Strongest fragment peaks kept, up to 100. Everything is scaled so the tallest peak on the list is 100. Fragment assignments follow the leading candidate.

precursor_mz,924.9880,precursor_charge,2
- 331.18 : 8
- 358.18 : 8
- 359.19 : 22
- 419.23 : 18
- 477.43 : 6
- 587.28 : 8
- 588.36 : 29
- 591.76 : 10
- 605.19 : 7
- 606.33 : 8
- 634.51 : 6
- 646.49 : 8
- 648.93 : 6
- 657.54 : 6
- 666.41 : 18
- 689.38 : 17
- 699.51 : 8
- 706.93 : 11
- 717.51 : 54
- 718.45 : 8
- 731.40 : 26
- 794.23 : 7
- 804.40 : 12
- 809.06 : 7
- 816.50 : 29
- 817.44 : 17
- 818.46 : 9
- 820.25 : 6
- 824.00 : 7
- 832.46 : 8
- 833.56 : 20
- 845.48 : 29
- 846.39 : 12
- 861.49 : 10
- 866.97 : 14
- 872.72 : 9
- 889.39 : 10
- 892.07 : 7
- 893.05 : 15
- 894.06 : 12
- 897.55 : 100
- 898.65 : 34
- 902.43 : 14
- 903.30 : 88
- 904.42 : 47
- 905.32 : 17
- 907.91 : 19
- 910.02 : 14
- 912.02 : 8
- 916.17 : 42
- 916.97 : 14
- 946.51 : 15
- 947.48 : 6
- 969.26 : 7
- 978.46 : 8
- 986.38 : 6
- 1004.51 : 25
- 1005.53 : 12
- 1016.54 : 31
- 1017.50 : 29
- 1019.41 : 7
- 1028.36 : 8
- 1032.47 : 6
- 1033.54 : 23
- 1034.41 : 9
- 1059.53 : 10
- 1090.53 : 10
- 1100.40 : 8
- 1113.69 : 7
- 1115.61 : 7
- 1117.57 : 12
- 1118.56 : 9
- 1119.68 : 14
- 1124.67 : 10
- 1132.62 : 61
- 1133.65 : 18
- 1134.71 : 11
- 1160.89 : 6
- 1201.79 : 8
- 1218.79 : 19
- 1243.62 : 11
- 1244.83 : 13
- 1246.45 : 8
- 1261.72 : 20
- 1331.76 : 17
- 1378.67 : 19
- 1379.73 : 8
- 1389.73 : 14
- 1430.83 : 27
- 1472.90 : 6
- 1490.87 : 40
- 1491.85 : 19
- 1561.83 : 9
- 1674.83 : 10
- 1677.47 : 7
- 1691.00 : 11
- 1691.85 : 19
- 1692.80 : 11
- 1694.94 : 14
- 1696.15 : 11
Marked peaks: 419.23 y3; 816.50 y7; 903.30 y8; 1004.51 y9; 1132.62 y10; 1261.72 y11; 1389.73 y12; 1490.87 y13; 359.19 b1; 588.36 b3; 717.51 b4; 845.48 b5; 946.51 b6; 1033.54 b7; 1090.53 b8; 1218.79 b9; 1331.76 b10; 1430.83 b11; 1561.83 b12; 1674.83 b13; 1115.61 y10-NH3; 1243.62 y11-H2O; 1472.90 y13-H2O; 699.51 b4-H2O; 1016.54 b7-NH3; 1201.79 b9-NH3; 331.18 a1; 689.38 a4; 916.17 parent-H2O²⁺; 718.45 b4 isotope; 846.39 b5 isotope; 904.42 y8 isotope; 947.48 b6 isotope; 1005.53 y9 isotope; 1034.41 b7 isotope; 1133.65 y10 isotope; 1491.85 y13 isotope
Assignment: [TMT6plex]-ETQEQTSGQLVMLR
ID confidence: near certain, 99%
Alternatives: -
Modified residues: a TMT 6/10/11-plex tag on the N-terminus
Chemical formula: C74[13C]4H134N21[15N]O27S
Calculated mass: 1847.9614 Da
Mass error: +0.0 ppm
Backbone bonds with an ion: 13 of 13

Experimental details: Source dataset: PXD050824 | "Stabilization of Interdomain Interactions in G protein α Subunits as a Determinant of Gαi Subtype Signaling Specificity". organism=Homo sapiens. Proximity-labeling proteomics compared the interaction partners of the closely related G protein subunits Gαi1 and Gαi2 to explain why Gαi1 engages targets such as PDZ-RhoGEF more strongly. Labeled proteins were digested on bead, multiplexed with TMT 11-plex and fractionated, so each run mixes all conditions. The digesting enzyme was trypsin. Instrument: Orbitrap Fusion; fragmentation: CID. MS2 resolution: low (0.5 m/z tolerance).